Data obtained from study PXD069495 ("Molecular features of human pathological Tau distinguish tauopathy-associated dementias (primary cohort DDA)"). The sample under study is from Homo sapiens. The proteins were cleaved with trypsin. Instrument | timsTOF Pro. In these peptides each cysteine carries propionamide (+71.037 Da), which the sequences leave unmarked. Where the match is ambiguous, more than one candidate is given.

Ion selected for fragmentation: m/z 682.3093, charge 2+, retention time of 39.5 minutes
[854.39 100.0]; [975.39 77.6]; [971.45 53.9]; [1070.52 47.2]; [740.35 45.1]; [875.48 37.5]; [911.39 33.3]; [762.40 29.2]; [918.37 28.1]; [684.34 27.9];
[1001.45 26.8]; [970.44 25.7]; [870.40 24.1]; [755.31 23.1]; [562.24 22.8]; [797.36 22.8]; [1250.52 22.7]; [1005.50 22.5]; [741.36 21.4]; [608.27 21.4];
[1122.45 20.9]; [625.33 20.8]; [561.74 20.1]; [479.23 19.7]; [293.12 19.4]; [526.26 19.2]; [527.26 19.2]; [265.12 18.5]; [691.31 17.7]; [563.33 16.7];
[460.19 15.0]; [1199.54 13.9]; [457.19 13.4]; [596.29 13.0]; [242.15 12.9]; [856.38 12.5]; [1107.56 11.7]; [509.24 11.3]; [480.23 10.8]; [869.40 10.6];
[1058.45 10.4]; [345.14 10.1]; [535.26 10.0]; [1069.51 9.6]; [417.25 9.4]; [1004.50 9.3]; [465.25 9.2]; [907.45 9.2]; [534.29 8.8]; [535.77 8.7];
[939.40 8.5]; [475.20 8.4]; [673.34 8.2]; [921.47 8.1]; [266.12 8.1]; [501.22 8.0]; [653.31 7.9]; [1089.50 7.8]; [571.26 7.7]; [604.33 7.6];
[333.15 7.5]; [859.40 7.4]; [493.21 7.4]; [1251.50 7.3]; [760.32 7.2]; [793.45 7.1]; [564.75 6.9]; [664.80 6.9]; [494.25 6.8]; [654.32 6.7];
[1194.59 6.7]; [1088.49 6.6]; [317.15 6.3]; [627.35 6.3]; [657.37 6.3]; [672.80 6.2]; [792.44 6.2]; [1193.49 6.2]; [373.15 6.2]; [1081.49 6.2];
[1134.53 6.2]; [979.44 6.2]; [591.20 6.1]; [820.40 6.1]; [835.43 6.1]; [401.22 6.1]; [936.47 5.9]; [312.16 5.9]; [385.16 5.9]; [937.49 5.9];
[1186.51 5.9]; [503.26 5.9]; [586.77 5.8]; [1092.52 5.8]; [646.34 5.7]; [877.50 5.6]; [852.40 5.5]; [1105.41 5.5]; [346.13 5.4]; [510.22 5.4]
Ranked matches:
1. IGAFGYM[+15.9949]ECSAK	99%
Elemental formula: C59H90N14O19S2
Taxon: Homo sapiens
Residues the ladder does not order: C9-K12
Explained peaks: 479.23 y4 | 608.27 y5 | 755.31 y6 | 918.37 y7 | 975.39 y8 | 1122.45 y9 | 561.74 y9 2+ | 1193.49 y10 | 1250.52 y11 | 242.15 b3 | 691.31 y6-CH4SO | 911.39 y8-CH4SO | 1105.41 y9-NH3 | 562.24 y9 2+ iso1